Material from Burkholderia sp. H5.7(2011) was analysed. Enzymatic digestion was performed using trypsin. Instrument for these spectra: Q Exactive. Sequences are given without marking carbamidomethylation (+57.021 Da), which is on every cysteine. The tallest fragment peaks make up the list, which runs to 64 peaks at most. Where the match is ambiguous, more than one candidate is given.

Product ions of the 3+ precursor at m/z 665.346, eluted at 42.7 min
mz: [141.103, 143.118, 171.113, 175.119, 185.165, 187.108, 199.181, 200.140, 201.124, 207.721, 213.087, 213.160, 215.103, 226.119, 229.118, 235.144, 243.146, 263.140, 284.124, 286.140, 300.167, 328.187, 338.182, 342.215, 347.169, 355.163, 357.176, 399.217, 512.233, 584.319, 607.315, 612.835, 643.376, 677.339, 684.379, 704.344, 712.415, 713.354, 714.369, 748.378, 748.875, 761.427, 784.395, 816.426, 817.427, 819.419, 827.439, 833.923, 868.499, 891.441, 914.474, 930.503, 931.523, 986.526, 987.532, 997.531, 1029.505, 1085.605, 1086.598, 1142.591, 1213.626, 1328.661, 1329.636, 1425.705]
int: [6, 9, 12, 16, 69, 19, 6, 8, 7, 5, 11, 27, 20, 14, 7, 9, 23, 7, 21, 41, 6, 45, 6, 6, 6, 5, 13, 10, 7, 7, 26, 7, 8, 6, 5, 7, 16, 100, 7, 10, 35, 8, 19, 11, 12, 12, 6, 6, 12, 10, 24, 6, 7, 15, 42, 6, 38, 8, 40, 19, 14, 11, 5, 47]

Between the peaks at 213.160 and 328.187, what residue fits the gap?
Taking the difference yields 115.027, in agreement with aspartate (D), residue mass 115.027.

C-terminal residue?
Arginine (R)

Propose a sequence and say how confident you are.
{"VLDVAAPDALDSDKFVYR": "99%"}

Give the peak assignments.
175.119: y1
338.182: y2
584.319: y4
712.415: y5
827.439: y6
914.474: y7
1029.505: y8
1142.591: y9
1213.626: y10
607.315: y10²⁺
1328.661: y11
1425.705: y12
713.354: y12²⁺
748.875: y13²⁺
784.395: y14²⁺
833.923: y15²⁺
891.441: y16²⁺
213.160: b2
328.187: b3
704.344: y12-H2O²⁺
185.165: a2
143.118: int VA-CO
171.113: int VA
187.108: int DV-CO
201.124: int LD-CO
213.087: int PD
215.103: int DV
229.118: int LD
235.144: int VY-CO
263.140: int VY
284.124: int APD
286.140: int DVA
355.163: int AAPD
357.176: int DVAA
512.233: int PDALD

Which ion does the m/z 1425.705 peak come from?
At m/z 1425.705 the ion is y12, which denotes the last 12 residues (PDALDSDKFVYR), charge 1+.

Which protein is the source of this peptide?
ABC transporter (WL73_04700, A0A107ESF9, Burkholderia ubonensis), residues 60 to 77 (other genes whose proteins hold it: 10).

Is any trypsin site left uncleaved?
Missed sites: 1, after K14.